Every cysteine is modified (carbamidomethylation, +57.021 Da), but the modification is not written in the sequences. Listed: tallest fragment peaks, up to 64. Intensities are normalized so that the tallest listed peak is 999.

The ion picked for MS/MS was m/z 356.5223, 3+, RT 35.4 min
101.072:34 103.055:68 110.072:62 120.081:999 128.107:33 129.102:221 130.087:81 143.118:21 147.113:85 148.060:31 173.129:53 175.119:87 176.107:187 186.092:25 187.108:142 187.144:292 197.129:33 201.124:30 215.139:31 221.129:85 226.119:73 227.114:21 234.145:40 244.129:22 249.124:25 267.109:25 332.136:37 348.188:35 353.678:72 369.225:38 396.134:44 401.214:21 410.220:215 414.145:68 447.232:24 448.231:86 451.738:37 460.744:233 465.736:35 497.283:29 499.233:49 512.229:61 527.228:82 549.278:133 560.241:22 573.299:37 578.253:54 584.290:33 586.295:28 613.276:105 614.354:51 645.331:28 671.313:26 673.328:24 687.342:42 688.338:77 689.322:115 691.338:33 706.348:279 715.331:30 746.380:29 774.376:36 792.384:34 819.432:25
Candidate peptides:
#1 FTISRDNSK	fair
#2 FTISRNDSK	speculative
More than one sequence is compatible with the scan.
Precursor neutral mass: 1066.545 Da
Fragment assignments (best match): y1+ = 147.113; y2+ = 234.145; y3+ = 348.188; y6+ = 706.348; y6++ = 353.678; y7+ = 819.432; y7++ = 410.220; y8++ = 460.744; b2+ = 249.124; y1-H2O+ = 129.102; y1-NH3+ = 130.087; y6-H2O+ = 688.338; y6-NH3+ = 689.322; y7-H2O++ = 401.214; y8-H2O++ = 451.738; a2+ = 221.129; internal IS-CO = 173.129; internal TI-CO = 187.144; internal TI-H2O = 197.129; internal IS = 201.124; internal TI = 215.139; immonium F = 120.081

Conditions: organism=Homo sapiens. The sample: material: stimulated saliva; extract: LysC and trypsin digest; method: nano-LC C18 reversed phase, Q Exactive HF, top12 DDA HCD. Cleavage enzyme: trypsin. Peptides were fragmented with HCD.